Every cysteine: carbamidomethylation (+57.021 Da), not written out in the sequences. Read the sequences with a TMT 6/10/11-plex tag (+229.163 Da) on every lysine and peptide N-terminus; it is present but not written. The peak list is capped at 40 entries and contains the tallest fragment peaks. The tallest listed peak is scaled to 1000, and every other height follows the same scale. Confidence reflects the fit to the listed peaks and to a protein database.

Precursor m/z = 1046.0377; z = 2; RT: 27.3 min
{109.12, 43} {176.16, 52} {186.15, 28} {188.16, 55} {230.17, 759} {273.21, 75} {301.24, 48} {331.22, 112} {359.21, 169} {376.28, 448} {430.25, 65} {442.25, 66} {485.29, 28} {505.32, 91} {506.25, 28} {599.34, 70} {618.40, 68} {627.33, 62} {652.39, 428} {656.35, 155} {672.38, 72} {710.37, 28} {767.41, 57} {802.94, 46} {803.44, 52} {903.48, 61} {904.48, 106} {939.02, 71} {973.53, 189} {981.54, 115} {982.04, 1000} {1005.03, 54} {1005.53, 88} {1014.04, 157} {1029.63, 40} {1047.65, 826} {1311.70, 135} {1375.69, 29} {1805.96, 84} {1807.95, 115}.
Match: EM(ox)ANM(ox)KEDFEK
Confidence: near certain
Modifications: oxidation on M2 and oxidation on M5
Calculated mass: 2090.0633 Da
Intensity explained: 39%
Cleavages seen: 6 of 10
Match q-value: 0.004
Protein: Myosin-4 (Myh4, Q5SX39)
Protein positions: 852-862
Taxon: Mus musculus
Residues the ladder does not order: A3-E7
Marked peaks: cleaved tag 230.17, y1+ 376.28, y3+ 652.39, b1+ 359.21, precursor-CH4SO++ 1014.04, a1+ 331.22, y2+ 505.32, b2-CH4SO+ 442.25, b4-CH4SO+ 627.33, y4+ 767.41, b8-CH4SO+ 1375.69, b2+ 506.25

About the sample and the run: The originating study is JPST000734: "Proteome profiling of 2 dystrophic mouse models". The specimen is from Mus musculus. Sample details: strain: C57BL/6 background; material: tibialis anterior muscle; health: mixed: healthy and Duchenne muscular dystrophy models; time: 16 weeks of age; multiplexed genotypes: wild type, mdx, mdx52 (3 mice each); fraction: IEF fraction 52. Cleaved with trypsin. The mass spectrometer used was Q Exactive, with HCD as the fragmentation method.